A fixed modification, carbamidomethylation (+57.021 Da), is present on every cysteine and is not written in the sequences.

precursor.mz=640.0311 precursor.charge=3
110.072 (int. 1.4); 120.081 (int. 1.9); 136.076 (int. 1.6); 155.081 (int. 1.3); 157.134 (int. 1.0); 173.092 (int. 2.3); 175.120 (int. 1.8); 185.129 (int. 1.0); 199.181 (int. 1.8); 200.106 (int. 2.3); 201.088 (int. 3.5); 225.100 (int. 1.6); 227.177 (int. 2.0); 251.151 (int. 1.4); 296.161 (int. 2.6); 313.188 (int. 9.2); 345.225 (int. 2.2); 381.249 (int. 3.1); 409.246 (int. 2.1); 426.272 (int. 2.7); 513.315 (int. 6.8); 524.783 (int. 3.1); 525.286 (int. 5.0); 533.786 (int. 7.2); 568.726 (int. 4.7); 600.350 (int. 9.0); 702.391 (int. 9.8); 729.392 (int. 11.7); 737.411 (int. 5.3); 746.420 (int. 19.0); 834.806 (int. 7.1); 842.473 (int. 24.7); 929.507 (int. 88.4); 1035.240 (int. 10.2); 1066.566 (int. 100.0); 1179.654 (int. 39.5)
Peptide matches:
1. EALLAQILHSLESPQLR 99%
Modified residues: none; Theoretical neutral mass: 1917.0684 Da; Intensity explained: 91%
Fragment ions:
175.12 → y1+
513.32 → y4+
600.35 → y5+
729.39 → y6+
842.47 → y7+
929.51 → y8+
1066.57 → y9+
533.79 → y9++
1179.65 → y10+
746.42 → y13++
201.09 → b2+
524.78 → y9-H2O++
702.39 → y12-NH3++
737.41 → y13-H2O++
296.16 → b3-H2O+
409.25 → b4-H2O+
173.09 → a2+
157.13 → int AL-CO
185.13 → int AL
199.18 → int LL-CO
200.11 → int AQ
225.10 → int HS
227.18 → int LL
251.15 → int LH
313.19 → int LAQ
426.27 → int LLAQ
110.07 → immonium H

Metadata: The study covers Homo sapiens and Toxoplasma gondii RH. Recorded for this sample: strain: RH AP2XII-1 mAID / AP2XI-2 mAID; material: infected human foreskin fibroblast cells; genotype: AP2XII-1 and AP2XI-2 conditional double knockdown (auxin-inducible degron); treatment: indole-3-acetic acid (AP2 depletion); time: 48 h; medium: DMEM with 10% fetal bovine serum. Proteins were proteolysed with trypsin. Instrument = Q Exactive HF.